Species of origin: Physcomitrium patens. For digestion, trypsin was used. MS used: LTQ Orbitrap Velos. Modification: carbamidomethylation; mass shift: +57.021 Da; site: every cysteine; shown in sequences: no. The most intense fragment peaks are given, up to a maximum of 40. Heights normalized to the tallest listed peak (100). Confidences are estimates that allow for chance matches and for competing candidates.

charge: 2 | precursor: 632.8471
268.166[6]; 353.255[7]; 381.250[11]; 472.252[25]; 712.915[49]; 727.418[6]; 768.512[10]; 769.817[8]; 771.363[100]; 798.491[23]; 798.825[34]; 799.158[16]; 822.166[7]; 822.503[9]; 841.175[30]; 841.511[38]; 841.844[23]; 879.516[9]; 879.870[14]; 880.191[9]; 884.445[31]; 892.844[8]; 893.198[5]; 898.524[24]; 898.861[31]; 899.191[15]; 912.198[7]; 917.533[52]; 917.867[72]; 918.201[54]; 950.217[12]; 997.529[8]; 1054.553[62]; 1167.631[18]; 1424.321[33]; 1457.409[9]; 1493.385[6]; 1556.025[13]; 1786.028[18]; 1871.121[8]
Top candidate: PLGLLPSDPAER, probability 0.99
Formula: C56H93N15O18
Calculated monoisotopic mass: 1263.6823 Da
Precursor mass error: -2.1 ppm
Bonds covered: 6 of 11
Protein match: Chlorophyll a-b binding protein, chloroplastic (LOC112286823, A9TED6)
Taxon: Physcomitrium patens
Cleavage: one end was not made by the enzyme
Stretches of unproven order: P6-D8, P9-R12
Annotation: 472.252 (y4) | 771.363 (y7) | 884.445 (y8) | 997.529 (y9) | 1054.553 (y10) | 1167.631 (y11) | 268.166 (b3) | 381.250 (b4) | 353.255 (a4)